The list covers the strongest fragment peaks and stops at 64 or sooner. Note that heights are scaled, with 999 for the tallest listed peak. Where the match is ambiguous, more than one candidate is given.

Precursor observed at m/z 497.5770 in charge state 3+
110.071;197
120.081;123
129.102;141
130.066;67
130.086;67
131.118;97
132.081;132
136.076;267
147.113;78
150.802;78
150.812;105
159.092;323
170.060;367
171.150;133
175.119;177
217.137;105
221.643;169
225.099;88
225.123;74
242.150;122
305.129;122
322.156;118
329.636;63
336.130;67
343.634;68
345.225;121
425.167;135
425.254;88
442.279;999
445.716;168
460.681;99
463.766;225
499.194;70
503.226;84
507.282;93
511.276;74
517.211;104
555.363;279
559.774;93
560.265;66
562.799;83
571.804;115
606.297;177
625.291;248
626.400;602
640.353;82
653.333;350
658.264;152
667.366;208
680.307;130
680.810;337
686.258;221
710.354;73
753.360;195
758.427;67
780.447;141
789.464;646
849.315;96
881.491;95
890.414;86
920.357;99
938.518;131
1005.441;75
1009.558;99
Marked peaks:
147.113: y(1) +K
606.297: y(5)
753.360: y(6) +F
890.414: y(7) +H
445.716: y(7)++
1005.441: y(8) +D
503.226: y(8)++
559.774: y(9)++ +L
625.291: y(10)++ +M
242.150: b(2) +LQ
129.102: y(1)-H2O
130.086: y(1)-NH3
680.307: y(11)-H2O++
680.810: y(11)-NH3++
225.123: b(2)-NH3
110.071: Imm-H
120.081: Imm-F
Peptide matches:
1) LQMLDHFAEC(cam)VK	0.99
Chemical formula: C65H103N17O19S2
Theoretical neutral mass: 1489.7058 Da
Bond coverage: 7 of 11
Source protein: HEAT repeat-containing protein 5B (HEATR5B, Q9P2D3)
Position in protein: 801-812
Taxon: Homo sapiens
Order taken from the database: L1-Q2, A8-V11

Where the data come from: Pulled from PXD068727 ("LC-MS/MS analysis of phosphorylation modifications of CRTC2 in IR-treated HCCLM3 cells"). Derived from Homo sapiens. Sample conditions: strain: HCCLM3; material: cells; treatment: ionizing irradiation; extract: CRTC2 pull-down, tryptic digest. Digestion was done with trypsin. Acquisition details: instrument Orbitrap Eclipse, fragmentation HCD.